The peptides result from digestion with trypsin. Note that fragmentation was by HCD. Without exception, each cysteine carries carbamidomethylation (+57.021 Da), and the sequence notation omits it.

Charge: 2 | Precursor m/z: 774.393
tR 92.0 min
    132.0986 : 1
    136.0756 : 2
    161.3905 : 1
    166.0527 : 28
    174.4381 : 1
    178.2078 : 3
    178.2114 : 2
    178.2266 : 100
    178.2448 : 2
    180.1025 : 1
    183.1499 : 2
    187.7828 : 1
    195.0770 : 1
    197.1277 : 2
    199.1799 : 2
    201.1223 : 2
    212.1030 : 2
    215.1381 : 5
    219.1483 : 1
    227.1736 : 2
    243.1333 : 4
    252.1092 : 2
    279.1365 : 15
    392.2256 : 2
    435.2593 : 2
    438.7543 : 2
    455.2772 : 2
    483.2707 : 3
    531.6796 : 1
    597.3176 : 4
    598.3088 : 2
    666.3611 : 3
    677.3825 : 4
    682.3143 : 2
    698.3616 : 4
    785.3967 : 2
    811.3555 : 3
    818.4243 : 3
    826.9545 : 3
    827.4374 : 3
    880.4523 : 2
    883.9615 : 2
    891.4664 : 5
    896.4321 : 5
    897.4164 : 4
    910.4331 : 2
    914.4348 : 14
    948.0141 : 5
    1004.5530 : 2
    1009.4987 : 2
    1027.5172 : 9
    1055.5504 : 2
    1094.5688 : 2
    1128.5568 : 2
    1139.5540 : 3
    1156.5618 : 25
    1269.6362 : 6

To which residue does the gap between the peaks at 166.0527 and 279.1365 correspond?
Observed 113.0838, residue mass 113.0841, matched to leucine or isoleucine (L/I).

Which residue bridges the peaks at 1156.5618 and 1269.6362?
That is a gap of 113.0744, so it matches leucine or isoleucine (L/I) (residue mass 113.0841).

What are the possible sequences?
#1 FVVHNTSELELLM(+15.99) (near certain)

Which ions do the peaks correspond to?
m/z 166.05: y1
m/z 1156.56: b10
m/z 279.14: y2
m/z 914.43: b8
m/z 1027.52: b9
m/z 1269.64: b11
m/z 896.43: b8-H2O
m/z 215.14: y2-CH4SO
m/z 698.36: b6
m/z 897.42: b8-NH3
m/z 597.32: b5
m/z 483.27: b4
m/z 455.28: a4
m/z 1009.50: b9-H2O
m/z 785.40: b7
m/z 392.23: y3
m/z 219.15: a2